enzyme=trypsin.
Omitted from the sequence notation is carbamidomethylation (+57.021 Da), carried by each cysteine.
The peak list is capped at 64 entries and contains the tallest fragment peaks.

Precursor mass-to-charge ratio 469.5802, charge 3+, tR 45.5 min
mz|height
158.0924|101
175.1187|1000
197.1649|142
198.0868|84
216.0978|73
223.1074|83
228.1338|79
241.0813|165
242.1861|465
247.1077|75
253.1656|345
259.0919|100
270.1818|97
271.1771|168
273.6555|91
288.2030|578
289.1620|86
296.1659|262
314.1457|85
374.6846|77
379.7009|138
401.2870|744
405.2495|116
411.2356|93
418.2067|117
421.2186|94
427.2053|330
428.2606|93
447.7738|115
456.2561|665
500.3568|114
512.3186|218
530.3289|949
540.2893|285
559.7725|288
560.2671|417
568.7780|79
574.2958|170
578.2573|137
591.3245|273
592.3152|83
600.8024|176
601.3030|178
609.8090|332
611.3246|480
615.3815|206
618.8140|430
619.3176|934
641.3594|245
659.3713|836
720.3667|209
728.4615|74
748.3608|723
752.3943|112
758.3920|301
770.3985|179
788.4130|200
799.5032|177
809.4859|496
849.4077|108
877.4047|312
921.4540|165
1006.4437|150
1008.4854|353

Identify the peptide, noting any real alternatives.
RIGEYEEELLR
Posterior probability: 0.99

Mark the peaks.
175.1187 = y1 | 530.3289 = y4 | 619.3176 = b5 | 659.3713 = y5 | 401.2870 = y3 | 748.3608 = b6 | 456.2561 = b4 | 288.2030 = y2 | 560.2671 = b9²⁺ | 253.1656 = b2-NH3 | 877.4047 = b7 | 591.3245 = a5 | 641.3594 = y5-H2O | 512.3186 = y4-H2O | 720.3667 = a6 | 788.4130 = y6 | 770.3985 = y6-H2O | 601.3030 = b5-H2O | 271.1771 = y2-NH3 | 241.0813 = internal EE-H2O | 1006.4437 = b8 | 849.4077 = a7 | 158.0924 = y1-NH3 | 259.0919 = internal EE | 428.2606 = a4 | 374.6846 = b6²⁺

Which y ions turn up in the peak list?
y1, y2, y3, y4, y5 and y6.